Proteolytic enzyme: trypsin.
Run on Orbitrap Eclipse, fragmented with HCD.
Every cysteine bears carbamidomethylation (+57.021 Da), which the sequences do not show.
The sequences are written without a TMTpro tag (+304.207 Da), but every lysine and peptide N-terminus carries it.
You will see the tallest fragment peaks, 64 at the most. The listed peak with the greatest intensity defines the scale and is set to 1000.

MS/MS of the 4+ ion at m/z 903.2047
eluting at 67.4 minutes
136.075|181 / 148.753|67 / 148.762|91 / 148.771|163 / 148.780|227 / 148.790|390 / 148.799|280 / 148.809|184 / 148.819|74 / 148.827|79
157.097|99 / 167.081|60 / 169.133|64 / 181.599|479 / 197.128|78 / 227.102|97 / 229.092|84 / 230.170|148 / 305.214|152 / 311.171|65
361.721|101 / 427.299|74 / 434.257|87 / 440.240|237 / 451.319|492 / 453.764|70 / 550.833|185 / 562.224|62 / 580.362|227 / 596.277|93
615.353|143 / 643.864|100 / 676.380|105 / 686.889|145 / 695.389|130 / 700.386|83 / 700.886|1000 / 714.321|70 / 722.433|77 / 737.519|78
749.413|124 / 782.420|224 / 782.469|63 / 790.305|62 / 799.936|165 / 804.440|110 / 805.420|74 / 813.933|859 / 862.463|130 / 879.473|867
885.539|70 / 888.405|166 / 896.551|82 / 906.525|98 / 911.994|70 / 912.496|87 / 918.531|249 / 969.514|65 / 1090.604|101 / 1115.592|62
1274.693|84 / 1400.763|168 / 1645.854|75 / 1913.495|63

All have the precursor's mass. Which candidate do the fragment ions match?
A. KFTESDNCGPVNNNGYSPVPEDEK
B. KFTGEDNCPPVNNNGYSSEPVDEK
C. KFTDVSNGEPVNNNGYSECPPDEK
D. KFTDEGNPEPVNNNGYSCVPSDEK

Answer: D (KFTDEGNPEPVNNNGYSCVPSDEK). b and y ions with a match: 4 for A, 7 for B, 8 for C and 16 for D.

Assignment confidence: 99%
Marked peaks: 700.886 -> b(7)²⁺, 879.473 -> y(5), 813.933 -> b(9)²⁺, 451.319 -> y(1), 440.240 -> y(5)²⁺, 580.362 -> y(2), 782.420 -> y(4), 550.833 -> b(4)²⁺, 136.075 -> imm. Y, 1400.763 -> b(7), 305.214 -> tag ion, 615.353 -> b(5)²⁺, 862.463 -> b(10)²⁺, 695.389 -> y(3), 749.413 -> b(8)²⁺, 643.864 -> b(6)²⁺, 227.102 -> int. PE, 596.277 -> int. PVNNNG, 912.496 -> b(11)²⁺ iso1, 229.092 -> int. NN, 737.519 -> b(1), 197.128 -> int. PV, 805.420 -> b(9)-NH3²⁺, 911.994 -> b(11)²⁺, 311.171 -> int. PVN, 169.133 -> int. PV-CO